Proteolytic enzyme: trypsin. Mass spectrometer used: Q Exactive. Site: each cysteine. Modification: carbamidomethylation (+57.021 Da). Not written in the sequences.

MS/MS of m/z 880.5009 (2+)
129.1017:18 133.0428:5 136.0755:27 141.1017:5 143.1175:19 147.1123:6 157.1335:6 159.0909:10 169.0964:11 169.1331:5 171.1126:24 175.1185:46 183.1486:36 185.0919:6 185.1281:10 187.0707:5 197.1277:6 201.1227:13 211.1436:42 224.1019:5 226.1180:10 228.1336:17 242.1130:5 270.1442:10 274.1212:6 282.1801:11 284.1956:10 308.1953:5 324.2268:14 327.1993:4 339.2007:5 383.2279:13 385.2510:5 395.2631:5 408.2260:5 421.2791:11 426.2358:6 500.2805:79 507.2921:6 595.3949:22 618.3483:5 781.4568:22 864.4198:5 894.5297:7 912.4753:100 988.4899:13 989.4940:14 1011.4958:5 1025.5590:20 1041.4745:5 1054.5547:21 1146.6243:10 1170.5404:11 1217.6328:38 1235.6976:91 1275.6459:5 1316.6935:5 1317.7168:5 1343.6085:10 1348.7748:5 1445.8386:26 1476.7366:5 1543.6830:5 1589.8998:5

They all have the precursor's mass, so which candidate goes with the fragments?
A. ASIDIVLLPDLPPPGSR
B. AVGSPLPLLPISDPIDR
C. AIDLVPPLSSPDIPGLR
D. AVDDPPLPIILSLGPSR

B

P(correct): 99%
Annotated peaks:
912.4753 → y8
1235.6976 → y11
500.2805 → y4
175.1185 → y1
211.1436 → PL internal
183.1486 → PL-CO internal
1445.8386 → y13
171.1126 → b2
1025.5590 → y9
143.1175 → a2
228.1336 → b3
324.2268 → LPL internal
201.1227 → IS internal
421.2791 → PLPL internal
185.0919 → SP internal
507.2921 → b6-H2O
224.1019 → GSP-H2O internal
308.1953 → PLP internal
618.3483 → y11(2+)
1348.7748 → y12
1589.8998 → y15
242.1130 → GSP internal